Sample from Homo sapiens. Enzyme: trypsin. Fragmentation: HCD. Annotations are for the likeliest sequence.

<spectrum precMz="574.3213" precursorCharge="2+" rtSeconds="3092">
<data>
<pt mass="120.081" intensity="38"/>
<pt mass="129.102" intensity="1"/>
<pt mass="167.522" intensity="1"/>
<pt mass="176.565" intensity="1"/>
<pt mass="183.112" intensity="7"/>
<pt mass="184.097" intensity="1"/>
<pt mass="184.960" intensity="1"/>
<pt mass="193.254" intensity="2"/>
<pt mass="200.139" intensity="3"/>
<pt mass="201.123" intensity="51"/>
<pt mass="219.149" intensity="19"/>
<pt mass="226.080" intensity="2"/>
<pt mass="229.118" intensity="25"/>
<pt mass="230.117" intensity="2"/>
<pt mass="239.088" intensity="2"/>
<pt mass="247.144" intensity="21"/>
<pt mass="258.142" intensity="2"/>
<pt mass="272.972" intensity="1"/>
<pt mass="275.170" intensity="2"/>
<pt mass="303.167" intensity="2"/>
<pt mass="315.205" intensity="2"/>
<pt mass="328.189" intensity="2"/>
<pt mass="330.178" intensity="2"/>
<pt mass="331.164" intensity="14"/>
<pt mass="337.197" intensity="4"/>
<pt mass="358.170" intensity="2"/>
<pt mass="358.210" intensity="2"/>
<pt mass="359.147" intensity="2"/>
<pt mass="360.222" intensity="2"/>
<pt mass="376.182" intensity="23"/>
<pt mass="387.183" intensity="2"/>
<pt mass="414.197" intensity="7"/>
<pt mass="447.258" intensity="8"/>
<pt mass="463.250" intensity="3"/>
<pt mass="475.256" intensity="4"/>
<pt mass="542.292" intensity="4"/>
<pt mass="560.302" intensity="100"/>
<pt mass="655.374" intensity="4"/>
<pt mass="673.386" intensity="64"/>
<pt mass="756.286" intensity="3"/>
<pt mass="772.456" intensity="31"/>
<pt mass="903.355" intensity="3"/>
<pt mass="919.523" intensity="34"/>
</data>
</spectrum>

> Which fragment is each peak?
immonium F: 120.08
y1-H2O: 129.10
a2: 201.12
FV-CO internal: 219.15
b2: 229.12
FV internal: 247.14
y2-NH3: 258.14
y2: 275.17
y6-H2O^2+: 328.19
y6^2+: 337.20
y3-H2O: 358.21
b3: 376.18
PSTQ internal: 414.20
a4: 447.26
y4: 463.25
b4: 475.26
y5-H2O: 542.29
y5: 560.30
y6-H2O: 655.37
y6: 673.39
y7: 772.46
y8: 919.52

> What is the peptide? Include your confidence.
N(deam)LFVLPSTQK
Match confidence: 99%

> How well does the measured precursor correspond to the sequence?
Using the theoretical m/z of 574.3215, one obtains an error of -0.4 ppm.

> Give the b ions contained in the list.
b2, b3 and b4.